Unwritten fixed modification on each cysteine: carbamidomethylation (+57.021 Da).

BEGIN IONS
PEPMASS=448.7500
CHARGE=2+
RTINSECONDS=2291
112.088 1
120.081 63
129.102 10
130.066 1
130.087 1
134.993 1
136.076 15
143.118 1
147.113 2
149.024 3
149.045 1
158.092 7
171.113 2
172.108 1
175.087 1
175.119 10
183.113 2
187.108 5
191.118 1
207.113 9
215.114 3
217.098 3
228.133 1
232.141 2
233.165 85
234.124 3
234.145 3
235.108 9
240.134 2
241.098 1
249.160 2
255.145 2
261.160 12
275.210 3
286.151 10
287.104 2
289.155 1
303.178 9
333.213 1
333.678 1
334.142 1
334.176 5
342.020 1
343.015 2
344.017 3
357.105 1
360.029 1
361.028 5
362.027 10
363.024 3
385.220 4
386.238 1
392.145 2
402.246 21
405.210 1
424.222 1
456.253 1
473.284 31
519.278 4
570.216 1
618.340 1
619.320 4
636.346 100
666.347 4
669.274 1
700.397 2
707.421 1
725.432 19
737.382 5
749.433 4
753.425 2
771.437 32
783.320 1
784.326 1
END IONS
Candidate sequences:
  FIYAVAGR [0.90]
Elemental formula: C43H65N11O10 | Calculated mass: 895.4916 Da | Precursor error: -6.8 ppm | Cleavages seen: 7 of 7 | Protein match: Kelch-like protein 15 (KLHL15, Q96M94) | Protein positions: 380-387 | Organism: Homo sapiens | Measured neutral mass: 895.485 Da
Peak annotations:
ion	m/z
y6	636.346
a2	233.165
imm F	120.081
y5	473.284
y4	402.246
imm Y	136.076
b2	261.160
y1	175.119
y3-17	286.151
int. YA	235.108
y3	303.178
int. YA-28	207.113
y1-17	158.092
int. YAV	334.176
y6-17	619.320
y4-17	385.220
y7	749.433
y2-17	215.114
y2	232.141
int. AV	171.113
int. VAG	228.133
imm R-17	112.088
int. YAVA	405.210
b3	424.222
y5-17	456.253
int. AV-28	143.118

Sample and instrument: This one is from Homo sapiens. Protein cleavage by trypsin. Fragmentation was done with HCD.